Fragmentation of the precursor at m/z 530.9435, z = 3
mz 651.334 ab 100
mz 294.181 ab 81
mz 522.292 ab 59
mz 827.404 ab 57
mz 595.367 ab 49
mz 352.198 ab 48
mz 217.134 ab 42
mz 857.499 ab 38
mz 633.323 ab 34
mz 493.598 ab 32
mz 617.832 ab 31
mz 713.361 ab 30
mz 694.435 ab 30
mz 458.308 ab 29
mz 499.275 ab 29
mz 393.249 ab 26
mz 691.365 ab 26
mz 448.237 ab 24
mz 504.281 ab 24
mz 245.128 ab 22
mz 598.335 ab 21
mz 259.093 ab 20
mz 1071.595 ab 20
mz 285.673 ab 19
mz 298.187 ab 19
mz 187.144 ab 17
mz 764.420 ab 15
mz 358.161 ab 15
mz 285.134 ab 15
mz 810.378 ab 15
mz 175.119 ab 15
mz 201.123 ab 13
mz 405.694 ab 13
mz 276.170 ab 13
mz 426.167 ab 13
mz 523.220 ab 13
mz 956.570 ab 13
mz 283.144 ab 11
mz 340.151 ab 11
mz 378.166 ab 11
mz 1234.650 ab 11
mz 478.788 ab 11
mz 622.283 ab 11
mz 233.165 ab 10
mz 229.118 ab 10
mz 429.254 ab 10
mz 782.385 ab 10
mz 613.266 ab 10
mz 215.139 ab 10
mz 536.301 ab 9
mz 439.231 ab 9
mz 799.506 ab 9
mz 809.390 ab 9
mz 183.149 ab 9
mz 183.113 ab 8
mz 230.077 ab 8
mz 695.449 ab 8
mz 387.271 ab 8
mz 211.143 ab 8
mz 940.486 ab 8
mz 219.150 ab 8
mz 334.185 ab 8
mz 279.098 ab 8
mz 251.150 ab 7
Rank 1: TLHFVDNLEEVFK (confidence 99%)
Modified residues: none | Molecular formula: C74H111N17O22 | Mass error: -0.2 ppm | Bonds covered: 9 of 12 | Species: Aquifex aeolicus | Measured neutral mass: 1589.809 Da | Cleavage: one end was not made by the enzyme
Matched peaks:
- 651.33: y5
- 294.18: y2
- 522.29: y4
- 827.40: b7
- 352.20: b3
- 633.32: y5-H2O
- 713.36: b6
- 393.25: y3
- 504.28: y4-H2O
- 598.34: b5
- 259.09: EE internal
- 187.14: a2
- 764.42: y6
- 358.16: EEV internal
- 285.13: HF internal
- 810.38: b7-NH3
- 201.12: EV-CO internal
- 405.69: b7-NH3++
- 276.17: y2-H2O
- 340.15: EEV-H2O internal
- 229.12: EV internal
- 215.14: b2
- 809.39: b7-H2O
- 230.08: DN internal
- 940.49: b8
- 334.19: b3-H2O
- 251.15: LH internal

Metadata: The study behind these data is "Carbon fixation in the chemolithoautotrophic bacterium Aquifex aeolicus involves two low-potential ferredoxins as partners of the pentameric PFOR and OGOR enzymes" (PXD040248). Taxonomy: Aquifex aeolicus. Proteins were proteolysed with trypsin. Instrument = Q Exactive; fragmentation = HCD.